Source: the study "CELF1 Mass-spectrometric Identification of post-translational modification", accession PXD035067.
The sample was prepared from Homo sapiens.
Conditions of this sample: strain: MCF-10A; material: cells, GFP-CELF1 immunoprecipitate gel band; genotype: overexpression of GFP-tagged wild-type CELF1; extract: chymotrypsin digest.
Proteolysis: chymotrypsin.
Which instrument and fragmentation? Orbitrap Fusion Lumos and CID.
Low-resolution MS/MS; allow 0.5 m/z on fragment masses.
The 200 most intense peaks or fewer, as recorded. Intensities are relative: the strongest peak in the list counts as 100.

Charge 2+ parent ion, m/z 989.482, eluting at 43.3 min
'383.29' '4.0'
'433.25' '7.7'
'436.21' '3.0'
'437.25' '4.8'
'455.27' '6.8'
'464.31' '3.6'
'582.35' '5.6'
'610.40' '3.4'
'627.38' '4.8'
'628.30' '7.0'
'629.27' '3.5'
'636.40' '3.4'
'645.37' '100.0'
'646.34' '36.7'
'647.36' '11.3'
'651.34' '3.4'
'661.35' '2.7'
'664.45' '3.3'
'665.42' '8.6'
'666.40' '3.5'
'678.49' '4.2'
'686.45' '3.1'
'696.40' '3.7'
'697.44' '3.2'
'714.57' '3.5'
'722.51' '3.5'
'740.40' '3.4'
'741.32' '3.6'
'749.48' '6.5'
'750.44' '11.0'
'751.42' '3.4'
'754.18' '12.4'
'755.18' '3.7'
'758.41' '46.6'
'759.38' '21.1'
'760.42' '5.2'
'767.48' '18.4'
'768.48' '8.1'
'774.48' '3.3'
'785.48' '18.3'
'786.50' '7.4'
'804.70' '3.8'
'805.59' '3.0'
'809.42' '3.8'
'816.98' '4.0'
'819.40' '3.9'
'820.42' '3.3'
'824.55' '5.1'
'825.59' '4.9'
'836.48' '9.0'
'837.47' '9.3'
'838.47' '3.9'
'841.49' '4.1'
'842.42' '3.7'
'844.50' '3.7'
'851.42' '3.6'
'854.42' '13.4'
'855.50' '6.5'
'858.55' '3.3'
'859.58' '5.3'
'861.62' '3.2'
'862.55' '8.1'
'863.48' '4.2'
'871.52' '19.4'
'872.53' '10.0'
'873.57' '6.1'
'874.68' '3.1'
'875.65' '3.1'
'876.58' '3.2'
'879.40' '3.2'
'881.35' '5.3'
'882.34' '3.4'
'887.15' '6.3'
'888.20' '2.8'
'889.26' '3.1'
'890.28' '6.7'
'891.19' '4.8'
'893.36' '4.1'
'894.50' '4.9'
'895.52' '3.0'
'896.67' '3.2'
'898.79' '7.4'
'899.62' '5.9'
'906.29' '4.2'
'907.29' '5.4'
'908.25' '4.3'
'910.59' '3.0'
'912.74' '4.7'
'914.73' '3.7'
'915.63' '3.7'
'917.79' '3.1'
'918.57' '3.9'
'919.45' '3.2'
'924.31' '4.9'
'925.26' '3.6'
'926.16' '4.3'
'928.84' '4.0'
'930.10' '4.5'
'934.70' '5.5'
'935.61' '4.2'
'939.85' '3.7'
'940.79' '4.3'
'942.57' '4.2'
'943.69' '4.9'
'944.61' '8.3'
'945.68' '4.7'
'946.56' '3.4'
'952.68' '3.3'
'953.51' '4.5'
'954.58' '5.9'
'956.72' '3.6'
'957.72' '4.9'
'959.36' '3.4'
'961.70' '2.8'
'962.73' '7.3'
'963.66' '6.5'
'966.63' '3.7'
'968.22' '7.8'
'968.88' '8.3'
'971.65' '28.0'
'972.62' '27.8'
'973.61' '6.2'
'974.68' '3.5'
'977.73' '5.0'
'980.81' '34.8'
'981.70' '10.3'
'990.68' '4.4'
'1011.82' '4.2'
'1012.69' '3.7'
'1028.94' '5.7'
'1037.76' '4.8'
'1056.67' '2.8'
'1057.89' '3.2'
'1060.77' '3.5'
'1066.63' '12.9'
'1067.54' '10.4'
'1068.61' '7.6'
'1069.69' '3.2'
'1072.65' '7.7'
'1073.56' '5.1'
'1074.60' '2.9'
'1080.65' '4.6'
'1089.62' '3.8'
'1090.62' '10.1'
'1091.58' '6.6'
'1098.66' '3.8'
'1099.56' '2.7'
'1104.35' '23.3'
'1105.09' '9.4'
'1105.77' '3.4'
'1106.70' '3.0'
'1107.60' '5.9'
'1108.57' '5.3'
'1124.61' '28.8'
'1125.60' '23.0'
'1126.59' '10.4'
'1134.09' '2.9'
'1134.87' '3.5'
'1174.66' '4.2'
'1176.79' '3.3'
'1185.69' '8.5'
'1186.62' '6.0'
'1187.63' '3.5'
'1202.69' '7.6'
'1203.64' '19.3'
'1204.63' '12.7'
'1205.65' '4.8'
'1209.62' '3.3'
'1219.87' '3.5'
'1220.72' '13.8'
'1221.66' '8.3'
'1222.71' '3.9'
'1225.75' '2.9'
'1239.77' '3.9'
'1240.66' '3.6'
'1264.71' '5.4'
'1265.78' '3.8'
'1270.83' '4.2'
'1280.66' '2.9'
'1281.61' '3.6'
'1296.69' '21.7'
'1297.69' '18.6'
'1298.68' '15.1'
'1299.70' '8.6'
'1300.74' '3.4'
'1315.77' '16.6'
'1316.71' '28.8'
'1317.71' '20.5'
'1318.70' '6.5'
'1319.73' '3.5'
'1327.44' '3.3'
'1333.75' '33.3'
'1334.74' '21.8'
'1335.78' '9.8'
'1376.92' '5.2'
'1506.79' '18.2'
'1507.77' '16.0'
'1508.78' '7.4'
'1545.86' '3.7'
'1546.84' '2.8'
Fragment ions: 433.25 -> y3 +NHY, 645.37 -> y5 +PD, 758.41 -> y6 +L, 871.52 -> y7 +L, 1124.61 -> y10 +GPV, 1296.69 -> y12 +GD, 1506.79 -> y14 +PI, 754.18 -> y14(2+), 854.42 -> b8, 1220.72 -> b12, 1333.75 -> b13 +L, 1545.86 -> b15 +PD, 628.30 -> y5-NH3, 740.40 -> y6-H2O, 455.27 -> b4-NH3, 664.45 -> b6-H2O, 665.42 -> b6-NH3, 836.48 -> b8-H2O, 837.47 -> b8-NH3, 894.50 -> b9-NH3, 1089.62 -> b11-H2O, 1090.62 -> b11-NH3, 1202.69 -> b12-H2O, 1203.64 -> b12-NH3, 1315.77 -> b13-H2O, 1316.71 -> b13-NH3, 980.81 -> prec-H2O(2+), 629.27 -> y5-NH3+i, 646.34 -> y5+i, 666.40 -> b6-NH3+i, 759.38 -> y6+i, 838.47 -> b8-NH3+i, 855.50 -> b8+i, 872.53 -> y7+i, 895.52 -> b9-NH3+i, 1091.58 -> b11-NH3+i, 1125.60 -> y10+i, 1204.63 -> b12-NH3+i, 1297.69 -> y12+i, 1317.71 -> b13-NH3+i, 1334.74 -> b13+i, 1507.77 -> y14+i, 1546.84 -> b15+i
Best hit: QQNTPIGDGPVLLPDNHY
Match probability: 99%
Modifications: none; Monoisotopic mass: 1976.9592 Da; Explained intensity: 45%; Bonds covered: 7 of 17; Protein's organism: Aequorea victoria; Residues the ladder does not order: Q1-T4, P5-I6, G7-D8, G9-V11, P14-D15, N16-Y18